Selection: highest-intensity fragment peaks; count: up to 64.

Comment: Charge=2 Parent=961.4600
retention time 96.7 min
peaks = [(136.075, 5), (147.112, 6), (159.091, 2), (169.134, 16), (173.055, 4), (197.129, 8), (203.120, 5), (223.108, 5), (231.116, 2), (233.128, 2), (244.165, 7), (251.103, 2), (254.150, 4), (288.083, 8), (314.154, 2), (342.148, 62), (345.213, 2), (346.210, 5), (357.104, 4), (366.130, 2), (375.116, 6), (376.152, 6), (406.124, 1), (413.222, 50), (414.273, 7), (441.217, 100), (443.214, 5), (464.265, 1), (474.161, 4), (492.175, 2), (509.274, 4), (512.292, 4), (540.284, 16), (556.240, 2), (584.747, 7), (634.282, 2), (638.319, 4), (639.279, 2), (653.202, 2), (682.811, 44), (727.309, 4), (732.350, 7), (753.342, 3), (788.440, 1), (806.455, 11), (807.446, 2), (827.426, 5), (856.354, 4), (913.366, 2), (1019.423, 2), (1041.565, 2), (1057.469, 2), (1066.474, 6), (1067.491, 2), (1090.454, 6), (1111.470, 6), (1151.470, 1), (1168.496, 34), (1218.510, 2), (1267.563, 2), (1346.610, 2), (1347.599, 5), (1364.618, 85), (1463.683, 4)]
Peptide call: Q[Deamidated]VMVVPVGPTC[Carbamidomethyl]DEYAQK
Confidence: 95%
Competing matches: -
Mass error: +4.8 ppm
Matched intensity: 71%
From protein: Threonine--tRNA ligase 1, cytoplasmic (TARS1, P26639)
Position in protein: 620-636
Organism: Homo sapiens
Observed mass: 1920.905 Da
Assignments: 147.112 = y(1) | 346.210 = y(3) | 509.274 = y(4) | 638.319 = y(5) | 753.342 = y(6) | 913.366 = y(7) | 1111.470 = y(9) | 556.240 = y(9)++ | 1168.496 = y(10) | 584.747 = y(10)++ | 1267.563 = y(11) | 634.282 = y(11)++ | 1364.618 = y(12) | 682.811 = y(12)++ | 1463.683 = y(13) | 732.350 = y(13)++ | 1151.470 = y(10)-NH3 | 1346.610 = y(12)-H2O | 1347.599 = y(12)-NH3 | 342.148 = b(3)-H2O | 441.217 = b(4)-H2O | 540.284 = b(5)-H2O | 169.134 = int(VP-CO) | 197.129 = int(VP) | 203.120 = int(VM-CO) | 231.116 = int(VM) | 254.150 = int(PVG) | 136.075 = Imm-Y

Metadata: Sample from Homo sapiens. Experimental condition: material: erythroid cells differentiated from umbilical cord blood; fraction: SCX fraction 1; method: label-free, Q Exactive. Digestion of the proteins employed trypsin. The method of fragmentation was HCD.